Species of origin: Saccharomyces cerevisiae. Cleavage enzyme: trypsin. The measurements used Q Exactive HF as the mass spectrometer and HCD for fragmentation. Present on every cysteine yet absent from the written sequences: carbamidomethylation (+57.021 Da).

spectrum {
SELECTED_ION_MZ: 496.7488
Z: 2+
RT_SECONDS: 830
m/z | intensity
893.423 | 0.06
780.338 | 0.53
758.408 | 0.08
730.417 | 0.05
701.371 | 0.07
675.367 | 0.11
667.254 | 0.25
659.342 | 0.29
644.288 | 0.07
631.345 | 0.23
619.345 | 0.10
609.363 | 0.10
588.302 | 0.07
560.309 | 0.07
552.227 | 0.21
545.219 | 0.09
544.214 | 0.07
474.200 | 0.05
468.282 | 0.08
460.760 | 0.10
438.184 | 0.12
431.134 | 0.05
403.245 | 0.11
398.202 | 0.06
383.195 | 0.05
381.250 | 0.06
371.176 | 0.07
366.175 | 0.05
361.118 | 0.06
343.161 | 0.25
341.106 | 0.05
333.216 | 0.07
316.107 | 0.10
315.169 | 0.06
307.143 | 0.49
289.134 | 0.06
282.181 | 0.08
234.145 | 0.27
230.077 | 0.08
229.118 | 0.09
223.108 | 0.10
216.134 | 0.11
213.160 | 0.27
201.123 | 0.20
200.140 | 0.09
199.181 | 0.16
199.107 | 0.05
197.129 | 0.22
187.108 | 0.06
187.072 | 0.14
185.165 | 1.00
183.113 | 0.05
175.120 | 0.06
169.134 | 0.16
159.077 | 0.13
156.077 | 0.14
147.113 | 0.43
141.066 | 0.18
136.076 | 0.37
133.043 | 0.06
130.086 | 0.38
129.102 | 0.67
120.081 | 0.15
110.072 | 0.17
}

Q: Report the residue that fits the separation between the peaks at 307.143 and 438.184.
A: The gap comes to 131.041. The residue that fits is methionine (M), residue mass 131.040.

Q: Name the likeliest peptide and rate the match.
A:
1. VIIDNMCK: firm, 99%

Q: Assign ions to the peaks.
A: 129.102: y1-18, 130.086: y1-17, 133.043: imm C(cam), 147.113: y1, 185.165: a2, 213.160: b2, 289.134: y2-18, 307.143: y2, 343.161: internal IDN, 361.118: internal DNM, 438.184: y3, 474.200: internal IDNM, 552.227: y4, 667.254: y5, 780.338: y6, 893.423: y7

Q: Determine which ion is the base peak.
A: It is a2 at m/z 185.165: the first 2 residues (VI), charge 1+, minus CO.